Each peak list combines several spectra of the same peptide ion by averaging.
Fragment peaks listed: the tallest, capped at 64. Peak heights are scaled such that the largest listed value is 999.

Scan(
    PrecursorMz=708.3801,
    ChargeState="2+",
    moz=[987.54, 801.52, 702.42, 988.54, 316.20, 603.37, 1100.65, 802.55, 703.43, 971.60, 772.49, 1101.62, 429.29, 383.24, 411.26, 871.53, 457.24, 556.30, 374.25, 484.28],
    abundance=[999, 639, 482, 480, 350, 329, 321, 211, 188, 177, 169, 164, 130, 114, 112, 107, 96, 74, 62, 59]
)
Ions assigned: 316.20 b3, 374.25 y3, 411.26 b4-H2O, 429.29 b4, 603.37 y6, 702.42 y7, 703.43 y7 isotope, 801.52 y8, 802.55 y8 isotope, 987.54 y9, 988.54 y9 isotope, 1100.65 y10, 1101.62 y10 isotope
Sequence: ESVIWVVDGGNIK
Estimated confidence: 0.99
Molecular formula: C64H102N16O20
Explained intensity: 85%
Backbone bonds with an ion: 6 of 12
Protein match: Uncharacterized protein YncE (yncE, P76116)
Organism: Escherichia coli

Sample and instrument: The sample was taken from Escherichia coli. Peptides were fragmented with HCD. The fragment scans are low resolution (about ±0.5 m/z).